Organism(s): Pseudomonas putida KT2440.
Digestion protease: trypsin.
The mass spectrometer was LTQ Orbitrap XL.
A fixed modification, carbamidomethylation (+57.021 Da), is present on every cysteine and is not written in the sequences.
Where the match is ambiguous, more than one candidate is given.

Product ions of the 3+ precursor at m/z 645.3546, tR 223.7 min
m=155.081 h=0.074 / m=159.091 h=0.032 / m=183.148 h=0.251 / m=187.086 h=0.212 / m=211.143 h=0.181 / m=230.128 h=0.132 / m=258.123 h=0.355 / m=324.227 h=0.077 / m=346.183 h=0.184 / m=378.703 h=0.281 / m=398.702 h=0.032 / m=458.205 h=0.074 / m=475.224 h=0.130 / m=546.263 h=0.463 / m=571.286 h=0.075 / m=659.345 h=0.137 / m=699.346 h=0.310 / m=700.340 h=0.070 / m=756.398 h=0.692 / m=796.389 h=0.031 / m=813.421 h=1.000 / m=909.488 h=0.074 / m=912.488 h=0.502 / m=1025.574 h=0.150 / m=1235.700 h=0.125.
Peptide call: AWAELQPLLVGPLAEGNR (99%)
Modifications: none
Theoretical neutral mass: 1933.0421 Da
Precursor error: -0.1 ppm
Bonds covered: 13 of 17
Protein match: Imelysin-like domain-containing protein (PP_0909, Q88PE1)
Protein positions: 78-95
Taxon: Pseudomonas putida
Order taken from the database: A1-W2, A3-E4, G16-R18
Labelled peaks: int(GP) = 155.081 | imm(W) = 159.091 | int(PL-CO) = 183.148 | int(PL) = 211.143 | a2 = 230.128 | b2 = 258.123 | int(PLL) = 324.227 | y3 = 346.183 | y7^2+ = 378.703 | y8-NH3^2+ = 398.702 | b4 = 458.205 | y4 = 475.224 | y5 = 546.263 | b5 = 571.286 | y6 = 659.345 | b6 = 699.346 | y7 = 756.398 | b7 = 796.389 | y8 = 813.421 | b8 = 909.488 | y9 = 912.488 | y10 = 1025.574 | y12 = 1235.700